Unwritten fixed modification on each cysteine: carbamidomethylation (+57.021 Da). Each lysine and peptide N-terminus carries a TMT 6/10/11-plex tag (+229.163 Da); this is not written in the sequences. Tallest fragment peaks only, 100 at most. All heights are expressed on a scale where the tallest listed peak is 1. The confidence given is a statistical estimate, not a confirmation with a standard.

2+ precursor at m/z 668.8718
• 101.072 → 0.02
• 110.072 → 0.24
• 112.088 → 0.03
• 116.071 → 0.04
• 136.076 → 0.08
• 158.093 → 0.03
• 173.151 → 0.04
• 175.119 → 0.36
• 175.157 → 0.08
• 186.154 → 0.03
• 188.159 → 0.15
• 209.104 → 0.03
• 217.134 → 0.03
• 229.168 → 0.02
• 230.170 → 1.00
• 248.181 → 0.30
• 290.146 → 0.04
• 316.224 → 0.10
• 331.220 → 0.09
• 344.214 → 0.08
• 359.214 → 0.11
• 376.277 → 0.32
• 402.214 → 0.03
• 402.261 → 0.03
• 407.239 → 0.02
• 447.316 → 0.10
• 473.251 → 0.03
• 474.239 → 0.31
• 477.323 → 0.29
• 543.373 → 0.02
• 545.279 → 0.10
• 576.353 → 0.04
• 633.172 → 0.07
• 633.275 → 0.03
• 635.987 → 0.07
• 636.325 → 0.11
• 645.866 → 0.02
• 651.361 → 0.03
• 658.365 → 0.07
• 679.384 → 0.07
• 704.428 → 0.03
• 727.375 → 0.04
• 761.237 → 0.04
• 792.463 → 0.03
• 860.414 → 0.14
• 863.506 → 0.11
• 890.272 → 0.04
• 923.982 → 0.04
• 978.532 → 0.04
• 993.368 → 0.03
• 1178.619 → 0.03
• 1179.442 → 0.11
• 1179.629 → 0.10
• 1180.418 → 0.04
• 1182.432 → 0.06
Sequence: EDALSDTK [near certain]
Elemental formula: C51[13C]8H99N11[15N]2O21 | Theoretical neutral mass: 1335.7288 Da | Precursor mass error: +0.2 ppm | Intensity explained: 48% | Bond coverage: 6 of 7 | Protein's organism: Felis catus | Stretches of unproven order: S5-D6
Fragment assignments:
m/z 376.277: y1 +K
m/z 477.323: y2 +T
m/z 679.384: y4 +SD
m/z 792.463: y5 +L
m/z 863.506: y6 +A
m/z 978.532: y7 +D
m/z 359.214: b1 +E
m/z 474.239: b2 +D
m/z 545.279: b3 +A
m/z 658.365: b4 +L
m/z 860.414: b6 +SD
m/z 331.220: a1
m/z 230.170: whole tag

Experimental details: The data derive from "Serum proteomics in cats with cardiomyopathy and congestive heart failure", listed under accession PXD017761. The sample was obtained from Felis catus. Enzymatic digestion was performed using trypsin. The experiment used Q Exactive as its mass spectrometer.